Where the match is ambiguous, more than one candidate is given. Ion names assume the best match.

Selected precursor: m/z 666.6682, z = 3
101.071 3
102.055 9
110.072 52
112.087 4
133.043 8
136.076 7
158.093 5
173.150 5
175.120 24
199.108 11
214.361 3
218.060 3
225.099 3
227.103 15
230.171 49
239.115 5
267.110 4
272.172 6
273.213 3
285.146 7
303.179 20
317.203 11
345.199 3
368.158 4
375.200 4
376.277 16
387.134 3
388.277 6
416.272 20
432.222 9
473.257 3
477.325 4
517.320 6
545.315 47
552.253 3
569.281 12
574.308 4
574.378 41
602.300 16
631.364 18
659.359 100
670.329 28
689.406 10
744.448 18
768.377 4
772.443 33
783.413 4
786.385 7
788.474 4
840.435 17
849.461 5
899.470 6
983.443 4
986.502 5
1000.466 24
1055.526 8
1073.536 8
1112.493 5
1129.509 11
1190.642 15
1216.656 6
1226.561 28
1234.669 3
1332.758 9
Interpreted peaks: y1 = 175.12, y2 = 303.18, y3 = 432.22, y4 = 569.28, y4 2+ = 285.15, y5 = 670.33, y6 = 783.41, y7 = 840.44, y8 = 1000.47, y9 = 1129.51, y10 = 1226.56, b1 = 317.20, b2 = 416.27, b3 = 545.32, b4 = 659.36, b5 = 772.44, y1-NH3 = 158.09, y4-NH3 = 552.25, y8-NH3 = 983.44, a2 = 388.28, a3 = 517.32, a4 = 631.36, a5 = 744.45, internal PE-CO = 199.11, internal C[Carbamidomethyl]G = 218.06, internal PE = 227.10, internal TH = 239.12, internal HE = 267.11, internal THE = 368.16, internal PEC[Carbamidomethyl] = 387.13, immonium Q = 101.07, immonium E = 102.06, immonium H = 110.07, immonium R-NH3 = 112.09, immonium C(cam) = 133.04, whole tag = 230.17
Proposed peptide: [TMT6plex]-SVENLPEC[Carbamidomethyl]GITHEQR (99%)
Monoisotopic mass: 1996.9839 Da | Bond coverage: 14 of 14 | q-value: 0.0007 | Protein match: Phosphatidylinositol 4-kinase beta (PI4KB, Q9UBF8) | Protein's organism: Homo sapiens

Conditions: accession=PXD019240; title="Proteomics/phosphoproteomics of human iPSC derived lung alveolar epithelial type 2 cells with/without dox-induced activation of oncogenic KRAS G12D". Taxonomy: Homo sapiens. Recorded for this sample: strain: iPSC line with NKX2-1 GFP and SFTPC tdTomato reporters; material: iPSC-derived alveolar epithelial type 2 cells; genotype: doxycycline-inducible KRAS G12D in AAVS1; extract: whole proteome; tmt mix: doxycycline vs vehicle. The peptides result from digestion with trypsin. The instrument was Q Exactive HF-X. Note that fragments of known charge are reported as if singly charged.